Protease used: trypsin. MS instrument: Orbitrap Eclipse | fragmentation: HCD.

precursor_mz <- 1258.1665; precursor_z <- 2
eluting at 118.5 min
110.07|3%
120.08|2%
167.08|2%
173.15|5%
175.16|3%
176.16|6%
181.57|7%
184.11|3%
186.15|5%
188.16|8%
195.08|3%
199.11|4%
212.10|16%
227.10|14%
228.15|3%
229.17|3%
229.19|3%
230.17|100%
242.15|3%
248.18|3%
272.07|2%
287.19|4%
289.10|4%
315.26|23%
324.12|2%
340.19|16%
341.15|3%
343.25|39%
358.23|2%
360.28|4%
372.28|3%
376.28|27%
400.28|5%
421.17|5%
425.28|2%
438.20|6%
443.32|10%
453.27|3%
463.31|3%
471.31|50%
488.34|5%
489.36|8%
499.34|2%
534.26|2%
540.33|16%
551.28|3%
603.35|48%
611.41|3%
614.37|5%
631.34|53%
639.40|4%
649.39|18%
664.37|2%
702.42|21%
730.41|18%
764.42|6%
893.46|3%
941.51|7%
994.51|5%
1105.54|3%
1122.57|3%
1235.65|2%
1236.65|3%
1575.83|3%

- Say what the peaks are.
  y1 +K[TMT6plex]: 376.28
y2 +L: 489.36
y3 +C[Carbamidomethyl]: 649.39
y4 +D: 764.42
y5 +E: 893.46
y6 +T: 994.51
y7 +Q: 1122.57
y8 +L: 1235.65
b1 +[TMT6plex]-L: 343.25
b2 +Q: 471.31
b3 +C[Carbamidomethyl]: 631.34
b4 +V: 730.41
b6 +PN: 941.51
y7-NH3: 1105.54
a1: 315.26
a2: 443.32
a3: 603.35
a4: 702.42
internal PN-CO: 184.11
internal PE-CO: 199.11
internal PN: 212.10
internal PE: 227.10
internal LQ: 242.15
internal QC[Carbamidomethyl]: 289.10
internal PEL: 340.19
internal NPE: 341.15
internal PNPE: 438.20
internal PELL: 453.27
internal PNPEL: 551.28
internal PNPELL: 664.37
whole tag: 230.17
y8+i: 1236.65

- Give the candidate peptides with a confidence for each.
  {"[TMT6plex]-LQC[Carbamidomethyl]VPNPELLQTEDC[Carbamidomethyl]LK[TMT6plex]": "99%"}

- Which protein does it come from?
  Protein VAC14 homolog (Vac14, Q80WQ2), residues 717 to 733.

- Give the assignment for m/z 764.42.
  m/z 764.42 represents y4, namely the last 4 residues (DCLK), charge 1+.

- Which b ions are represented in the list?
  b1, b2, b3, b4 and b6.